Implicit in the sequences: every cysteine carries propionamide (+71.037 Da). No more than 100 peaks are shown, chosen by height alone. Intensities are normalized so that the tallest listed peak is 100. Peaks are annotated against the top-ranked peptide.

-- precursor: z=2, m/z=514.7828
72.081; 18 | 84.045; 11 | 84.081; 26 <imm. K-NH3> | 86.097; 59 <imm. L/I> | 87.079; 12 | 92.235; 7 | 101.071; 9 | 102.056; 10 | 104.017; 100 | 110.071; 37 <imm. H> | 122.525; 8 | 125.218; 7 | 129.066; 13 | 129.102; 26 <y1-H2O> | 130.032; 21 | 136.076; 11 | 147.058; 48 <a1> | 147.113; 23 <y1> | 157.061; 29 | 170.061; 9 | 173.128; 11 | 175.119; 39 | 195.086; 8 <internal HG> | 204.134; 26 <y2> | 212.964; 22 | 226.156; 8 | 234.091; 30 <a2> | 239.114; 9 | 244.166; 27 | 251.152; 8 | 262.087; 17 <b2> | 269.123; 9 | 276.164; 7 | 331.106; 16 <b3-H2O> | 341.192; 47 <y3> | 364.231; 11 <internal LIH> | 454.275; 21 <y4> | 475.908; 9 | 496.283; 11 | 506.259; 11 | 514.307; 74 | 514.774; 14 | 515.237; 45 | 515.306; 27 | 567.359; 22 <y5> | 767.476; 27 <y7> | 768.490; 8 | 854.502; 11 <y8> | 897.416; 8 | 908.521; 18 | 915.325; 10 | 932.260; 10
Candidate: CSSILIHGK [99%]
PTMs: only the fixed ones
Formula: C44H77N13O13S
Error: +2.5 ppm
Bonds covered: 7 of 8
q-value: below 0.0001
Observed mass: 1027.551 Da
Order not fixed by the main ion series: S3-I4

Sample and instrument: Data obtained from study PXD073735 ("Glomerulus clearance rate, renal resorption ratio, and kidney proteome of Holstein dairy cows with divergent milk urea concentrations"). The sample under study is from Bos taurus. Conditions of this sample: strain: German Holstein; material: kidney cortex and medulla; medium: total mixed ration, 15% crude protein. Cleaved with trypsin. The instrument in this experiment was Q Exactive HF.